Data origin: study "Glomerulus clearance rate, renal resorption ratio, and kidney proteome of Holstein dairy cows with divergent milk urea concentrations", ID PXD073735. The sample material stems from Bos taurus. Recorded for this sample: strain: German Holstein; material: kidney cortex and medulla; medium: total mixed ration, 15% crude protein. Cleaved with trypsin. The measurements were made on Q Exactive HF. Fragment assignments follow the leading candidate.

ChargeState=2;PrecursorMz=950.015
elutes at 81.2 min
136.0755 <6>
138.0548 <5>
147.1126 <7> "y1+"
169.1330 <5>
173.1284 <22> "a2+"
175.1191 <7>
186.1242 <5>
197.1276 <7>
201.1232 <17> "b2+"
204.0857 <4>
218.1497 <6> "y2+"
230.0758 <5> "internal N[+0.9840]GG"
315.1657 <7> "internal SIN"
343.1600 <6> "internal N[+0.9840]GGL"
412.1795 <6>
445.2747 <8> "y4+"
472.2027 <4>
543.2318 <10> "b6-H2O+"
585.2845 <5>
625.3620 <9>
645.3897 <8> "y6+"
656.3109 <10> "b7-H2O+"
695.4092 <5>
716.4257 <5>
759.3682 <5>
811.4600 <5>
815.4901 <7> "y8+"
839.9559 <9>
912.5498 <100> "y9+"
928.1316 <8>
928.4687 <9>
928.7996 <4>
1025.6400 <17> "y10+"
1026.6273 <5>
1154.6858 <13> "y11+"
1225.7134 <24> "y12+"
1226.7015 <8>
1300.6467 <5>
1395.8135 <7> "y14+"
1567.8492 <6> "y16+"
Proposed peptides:
* SIMN[+0.9840]GGLAEIPGLSINLAK 95%
PTMs: deamidation on N4
Elemental formula: C83H143N21O27S
Theoretical neutral mass: 1898.0183 Da
Explained intensity: 68%
Backbone bonds with an ion: 12 of 18
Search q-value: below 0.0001
Observed mass: 1898.015 Da
Stretches of unproven order: S1-I2, N4-G5, G6-L7, G12-L13, S14-I15, N16-L17